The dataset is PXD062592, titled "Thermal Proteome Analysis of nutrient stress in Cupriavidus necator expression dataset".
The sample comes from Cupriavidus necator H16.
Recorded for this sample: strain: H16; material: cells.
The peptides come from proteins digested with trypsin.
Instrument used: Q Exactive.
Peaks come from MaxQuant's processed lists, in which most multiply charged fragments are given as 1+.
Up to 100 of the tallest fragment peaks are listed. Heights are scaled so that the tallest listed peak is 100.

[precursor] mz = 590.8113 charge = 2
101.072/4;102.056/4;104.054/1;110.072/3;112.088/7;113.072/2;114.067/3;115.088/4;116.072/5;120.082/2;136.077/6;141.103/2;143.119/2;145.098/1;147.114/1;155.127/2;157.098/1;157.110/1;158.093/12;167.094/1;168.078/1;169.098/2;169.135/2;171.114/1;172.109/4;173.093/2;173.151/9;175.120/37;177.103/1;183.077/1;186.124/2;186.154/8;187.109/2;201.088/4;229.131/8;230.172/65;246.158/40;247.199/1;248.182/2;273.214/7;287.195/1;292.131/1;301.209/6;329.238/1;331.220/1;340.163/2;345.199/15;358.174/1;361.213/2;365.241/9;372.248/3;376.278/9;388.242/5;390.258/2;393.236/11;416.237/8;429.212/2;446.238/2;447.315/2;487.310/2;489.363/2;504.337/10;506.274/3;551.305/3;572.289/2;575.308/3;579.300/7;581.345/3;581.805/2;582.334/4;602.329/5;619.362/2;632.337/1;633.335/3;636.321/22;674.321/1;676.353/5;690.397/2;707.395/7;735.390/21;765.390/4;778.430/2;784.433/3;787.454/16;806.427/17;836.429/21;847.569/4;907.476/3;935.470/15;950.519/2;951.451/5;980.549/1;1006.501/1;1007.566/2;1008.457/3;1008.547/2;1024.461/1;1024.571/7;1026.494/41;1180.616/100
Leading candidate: (tmt)-DAYGVAEAR
How sure: 0.99
Competing matches: -
Mods: a TMT 6/10/11-plex tag on the N-terminus
Elemental formula: C48[13C]4H82N13[15N]O17
Error: -0.5 ppm
Precursor neutral mass: 1179.608 Da
Annotated peaks:
- immonium E, 102.056
- immonium R-NH3, 112.088
- immonium Y, 136.077
- y1-H2O, 157.110
- y1-NH3, 158.093
- y1, 175.120
- y2-NH3, 229.131
- whole tag, 230.172
- y2, 246.158
- internal AYG, 292.131
- b1, 345.199
- y3-NH3, 358.174
- a2, 388.242
- b2, 416.237
- y4-NH3, 429.212
- y4, 446.238
- a3, 551.305
- b3, 579.300
- parent-H2O 2+, 581.805
- y6, 602.329
- b4, 636.321
- a5, 707.395
- b5, 735.390
- y7, 765.390
- a6, 778.430
- b6, 806.427
- y8, 836.429
- a7, 907.476
- b7, 935.470
- b8, 1006.501
- parent, 1180.616